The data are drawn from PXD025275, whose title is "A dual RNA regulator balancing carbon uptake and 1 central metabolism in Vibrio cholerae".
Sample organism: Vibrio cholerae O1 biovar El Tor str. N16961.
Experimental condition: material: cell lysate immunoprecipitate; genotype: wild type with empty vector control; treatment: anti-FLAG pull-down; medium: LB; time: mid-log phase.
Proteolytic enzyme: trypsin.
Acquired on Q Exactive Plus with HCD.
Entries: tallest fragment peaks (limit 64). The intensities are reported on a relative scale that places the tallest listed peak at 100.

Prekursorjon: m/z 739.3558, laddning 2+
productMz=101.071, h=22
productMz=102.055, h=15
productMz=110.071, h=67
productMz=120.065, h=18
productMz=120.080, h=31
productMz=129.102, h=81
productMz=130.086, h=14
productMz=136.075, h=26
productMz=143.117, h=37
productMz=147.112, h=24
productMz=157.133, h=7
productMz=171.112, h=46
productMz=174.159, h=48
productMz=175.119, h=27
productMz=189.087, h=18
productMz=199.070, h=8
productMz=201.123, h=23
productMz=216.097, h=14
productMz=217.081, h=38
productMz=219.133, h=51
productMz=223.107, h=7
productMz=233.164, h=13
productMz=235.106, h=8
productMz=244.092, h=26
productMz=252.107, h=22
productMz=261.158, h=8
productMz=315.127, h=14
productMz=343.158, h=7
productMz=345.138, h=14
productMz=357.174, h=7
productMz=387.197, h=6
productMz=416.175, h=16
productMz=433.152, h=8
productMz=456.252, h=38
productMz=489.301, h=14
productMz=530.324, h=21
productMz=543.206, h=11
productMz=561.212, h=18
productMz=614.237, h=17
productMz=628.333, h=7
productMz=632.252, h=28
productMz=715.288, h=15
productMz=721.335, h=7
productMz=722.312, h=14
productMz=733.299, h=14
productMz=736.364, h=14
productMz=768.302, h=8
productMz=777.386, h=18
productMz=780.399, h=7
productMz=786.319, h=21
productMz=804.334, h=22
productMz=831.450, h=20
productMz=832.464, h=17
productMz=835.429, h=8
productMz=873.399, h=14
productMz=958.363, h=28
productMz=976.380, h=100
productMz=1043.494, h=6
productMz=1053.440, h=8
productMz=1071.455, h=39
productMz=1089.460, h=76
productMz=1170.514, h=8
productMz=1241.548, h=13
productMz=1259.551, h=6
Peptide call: SETDQATAGDIVAVT
Estimated confidence: high
Modifications: none
Theoretical neutral mass: 1476.6944 Da
Share of listed intensity explained: 56%
Organism: Vibrio cholerae
Residues the ladder does not order: S1-E2, T3-D4, G9-D10, V12-A13
Assigned peaks: 120.065 = y1; 219.133 = y2; 217.081 = b2; 433.152 = b4; 561.212 = b5; 632.252 = b6; 733.299 = b7; 804.334 = b8; 976.380 = b10; 1089.460 = b11; 1259.551 = b13; 102.055 = y1-H2O; 201.123 = y2-H2O; 199.070 = b2-H2O; 543.206 = b5-H2O; 614.237 = b6-H2O; 715.288 = b7-H2O; 786.319 = b8-H2O; 958.363 = b10-H2O; 1071.455 = b11-H2O; 1170.514 = b12-H2O; 1241.548 = b13-H2O; 189.087 = a2; 143.117 = internal VA-CO; 171.112 = internal VA; 216.097 = internal DQ-CO; 244.092 = internal DQ; 315.127 = internal DQA; 345.138 = internal TDQ; 357.174 = internal AGDI; 416.175 = internal TDQA; 101.071 = Q immonium